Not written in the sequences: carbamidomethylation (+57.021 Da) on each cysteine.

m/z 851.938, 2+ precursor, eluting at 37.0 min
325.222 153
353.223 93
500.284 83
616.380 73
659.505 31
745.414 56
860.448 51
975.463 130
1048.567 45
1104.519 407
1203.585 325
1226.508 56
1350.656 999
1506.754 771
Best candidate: PVGVFVEDDENTILR
Confidence: 0.99
Monoisotopic mass: 1701.8574 Da
Share of listed intensity explained: 96%
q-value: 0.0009
Neutral mass: 1701.861 Da
Ion assignments:
a4	325.222
b4	353.223
b5	500.284
y5	616.380
y6	745.414
y7	860.448
y8	975.463
y9	1104.519
y10	1203.585
y11	1350.656
y13	1506.754

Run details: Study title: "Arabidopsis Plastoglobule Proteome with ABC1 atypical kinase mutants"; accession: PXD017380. The sample derives from Arabidopsis thaliana. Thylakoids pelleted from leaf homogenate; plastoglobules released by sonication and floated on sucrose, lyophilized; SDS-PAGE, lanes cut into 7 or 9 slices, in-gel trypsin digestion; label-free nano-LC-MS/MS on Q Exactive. Recorded for this sample: strain: Col-0; time: 2.5 weeks growth; medium: soil, 16 hour photoperiod. The proteins had been digested by trypsin. The instrument in this experiment was Q Exactive.